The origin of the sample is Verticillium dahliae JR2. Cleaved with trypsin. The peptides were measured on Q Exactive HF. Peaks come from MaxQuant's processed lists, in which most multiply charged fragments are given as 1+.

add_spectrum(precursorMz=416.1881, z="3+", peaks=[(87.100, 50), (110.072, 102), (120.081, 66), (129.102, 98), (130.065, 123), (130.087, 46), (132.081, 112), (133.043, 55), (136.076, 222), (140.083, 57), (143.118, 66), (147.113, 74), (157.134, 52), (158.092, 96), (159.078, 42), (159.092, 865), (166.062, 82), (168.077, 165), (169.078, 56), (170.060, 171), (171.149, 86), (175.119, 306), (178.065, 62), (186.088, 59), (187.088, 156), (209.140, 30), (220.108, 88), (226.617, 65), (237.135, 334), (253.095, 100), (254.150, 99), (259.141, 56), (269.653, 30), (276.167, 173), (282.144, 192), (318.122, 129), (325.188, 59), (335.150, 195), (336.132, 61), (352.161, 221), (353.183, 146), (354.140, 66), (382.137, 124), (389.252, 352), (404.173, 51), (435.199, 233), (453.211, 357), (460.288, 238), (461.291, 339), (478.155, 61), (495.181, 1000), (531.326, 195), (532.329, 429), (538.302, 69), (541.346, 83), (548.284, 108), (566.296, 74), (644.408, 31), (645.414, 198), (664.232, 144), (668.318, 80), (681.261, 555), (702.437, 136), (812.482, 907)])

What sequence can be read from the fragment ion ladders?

The precursor ion (m/z 416.1881, charge 3+) has a neutral mass of 1245.542 Da.

The y series is read from the C-terminus and starts from water plus a proton (19.018):
y1 175.119: +156.101 = R
y2 335.150: +160.031 = C(+57.02)
y3 495.181: +160.031 = C(+57.02)
y4 681.261: +186.080 = W
How far from the last y ion to MH+? 565.29 = a gap, not read here

b series | from N-terminus | start H+ (1.007):
b2 237.135: +236.128 = possibly H + V (order not shown)
b3 352.161: +115.026 = D
b4 453.211: +101.050 = T
b5 566.296: +113.085 = L/I

Combined: [236.128]DTLWC[+57.0215]C[+57.0215]R. These steps give only the mass of each gap. L stands for leucine or isoleucine, which have the same mass.

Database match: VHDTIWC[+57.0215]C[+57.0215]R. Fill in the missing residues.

VH weighs 236.127, for the gap of 236.128.
The whole peptide comes to 1245.538 Da, against 1245.542 measured.

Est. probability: 0.99
Assignments: 175.119 y1, 335.150 y2, 168.077 y2^2, 495.181 y3, 681.261 y4, 237.135 b2, 352.161 b3, 453.211 b4, 566.296 b5, 158.092 y1-NH3, 318.122 y2-NH3, 478.155 y3-NH3, 664.232 y4-NH3, 435.199 b4-H2O, 548.284 b5-H2O, 209.140 a2, 538.302 a5, 253.095 HD internal, 336.132 HDT-H2O internal, 354.140 HDT internal, 110.072 imm. H, 133.043 imm. C(cam), 159.092 imm. W